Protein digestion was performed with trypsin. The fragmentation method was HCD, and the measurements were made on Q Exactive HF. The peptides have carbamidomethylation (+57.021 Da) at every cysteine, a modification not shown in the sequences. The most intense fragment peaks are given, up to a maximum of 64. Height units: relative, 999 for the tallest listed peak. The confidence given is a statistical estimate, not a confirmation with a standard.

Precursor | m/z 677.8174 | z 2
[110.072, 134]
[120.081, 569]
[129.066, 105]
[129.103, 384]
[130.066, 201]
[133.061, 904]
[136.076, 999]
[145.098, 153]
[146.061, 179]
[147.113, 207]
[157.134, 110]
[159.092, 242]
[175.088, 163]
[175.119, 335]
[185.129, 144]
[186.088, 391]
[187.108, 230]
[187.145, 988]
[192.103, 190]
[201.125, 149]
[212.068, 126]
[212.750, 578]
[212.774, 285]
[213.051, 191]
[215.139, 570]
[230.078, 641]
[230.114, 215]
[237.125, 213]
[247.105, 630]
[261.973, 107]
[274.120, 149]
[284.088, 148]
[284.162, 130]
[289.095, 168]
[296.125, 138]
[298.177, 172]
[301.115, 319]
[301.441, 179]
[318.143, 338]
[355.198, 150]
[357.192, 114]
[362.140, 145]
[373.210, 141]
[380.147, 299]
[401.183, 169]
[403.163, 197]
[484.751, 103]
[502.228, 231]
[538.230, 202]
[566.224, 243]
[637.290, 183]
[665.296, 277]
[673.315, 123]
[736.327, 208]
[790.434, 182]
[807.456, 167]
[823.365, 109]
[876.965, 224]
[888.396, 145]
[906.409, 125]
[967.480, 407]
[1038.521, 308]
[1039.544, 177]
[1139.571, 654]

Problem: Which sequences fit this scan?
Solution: YTDWVASTIANN [very high, 99%]

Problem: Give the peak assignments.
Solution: 133.061 is y1, 136.076 is imm. Y, 159.092 is imm. W, 230.078 is y2-NH3, 237.125 is a2, 247.105 is y2, 301.115 is y3-NH3, 318.143 is y3, 357.192 is int(WVA), 362.140 is b3-H2O, 373.210 is int(ASTI), 380.147 is b3, 401.183 is int(DWV), 403.163 is int(TDW), 502.228 is int(TDWV), 538.230 is a4, 566.224 is b4, 665.296 is b5, 673.315 is y7-NH3, 736.327 is b6, 823.365 is b7, 906.409 is b8-H2O

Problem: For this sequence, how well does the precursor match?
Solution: The m/z calculates to 677.8173, so the error is +0.1 ppm.

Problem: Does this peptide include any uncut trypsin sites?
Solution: Count: 0.

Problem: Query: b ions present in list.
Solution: b3, b4, b5, b6 and b7.